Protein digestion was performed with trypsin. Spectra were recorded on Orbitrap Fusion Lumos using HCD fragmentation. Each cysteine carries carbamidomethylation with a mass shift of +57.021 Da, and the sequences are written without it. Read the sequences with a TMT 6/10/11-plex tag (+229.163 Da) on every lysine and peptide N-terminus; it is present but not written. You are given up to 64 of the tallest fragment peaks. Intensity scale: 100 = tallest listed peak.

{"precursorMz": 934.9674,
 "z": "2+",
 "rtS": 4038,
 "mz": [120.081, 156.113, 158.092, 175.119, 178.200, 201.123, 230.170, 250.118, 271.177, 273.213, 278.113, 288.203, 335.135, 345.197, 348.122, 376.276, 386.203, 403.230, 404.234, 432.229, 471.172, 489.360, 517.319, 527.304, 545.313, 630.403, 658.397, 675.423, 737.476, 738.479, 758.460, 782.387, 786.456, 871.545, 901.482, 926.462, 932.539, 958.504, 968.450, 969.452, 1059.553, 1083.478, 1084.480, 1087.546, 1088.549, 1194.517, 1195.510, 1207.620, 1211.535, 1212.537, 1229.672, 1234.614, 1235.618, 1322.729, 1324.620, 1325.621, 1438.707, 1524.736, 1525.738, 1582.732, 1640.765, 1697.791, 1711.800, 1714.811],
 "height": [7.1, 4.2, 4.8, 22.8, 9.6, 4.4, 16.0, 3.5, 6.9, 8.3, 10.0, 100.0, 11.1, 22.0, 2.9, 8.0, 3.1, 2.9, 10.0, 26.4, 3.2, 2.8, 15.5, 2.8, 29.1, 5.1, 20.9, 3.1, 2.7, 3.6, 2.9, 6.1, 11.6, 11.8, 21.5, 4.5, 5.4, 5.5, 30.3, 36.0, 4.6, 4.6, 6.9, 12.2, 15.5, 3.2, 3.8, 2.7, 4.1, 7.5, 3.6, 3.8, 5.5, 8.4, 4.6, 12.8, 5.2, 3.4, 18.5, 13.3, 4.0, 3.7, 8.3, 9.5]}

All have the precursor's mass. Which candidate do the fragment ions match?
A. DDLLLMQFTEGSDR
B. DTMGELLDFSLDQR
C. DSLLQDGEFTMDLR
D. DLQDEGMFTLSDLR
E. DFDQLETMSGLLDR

It's C: DSLLQDGEFTMDLR. b and y ions matched to peaks: 3 for A, 4 for B, 18 for C, 5 for D and 4 for E.

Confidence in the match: high
Peaks accounted for:
  120.081 F immonium
  158.092 y1-NH3
  175.119 y1
  201.123 internal SL
  230.170 intact tag
  271.177 y2-NH3
  288.203 y2
  345.197 b1
  348.122 internal TMD
  386.203 y3-NH3
  403.230 y3
  404.234 a2
  432.229 b2
  517.319 a3
  527.304 b3-H2O
  545.313 b3
  630.403 a4
  658.397 b4
  758.460 a5
  782.387 y6
  786.456 b5
  901.482 b6
  926.462 precursor-NH3++
  958.504 b7
  968.450 y8
  969.452 y8 isotope
  1059.553 a8
  1083.478 y9
  1087.546 b8
  1088.549 b8 isotope
  1194.517 y10-NH3
  1195.510 y10-NH3 isotope
  1211.535 y10
  1234.614 b9
  1235.618 b9 isotope
  1324.620 y11
  1524.736 y13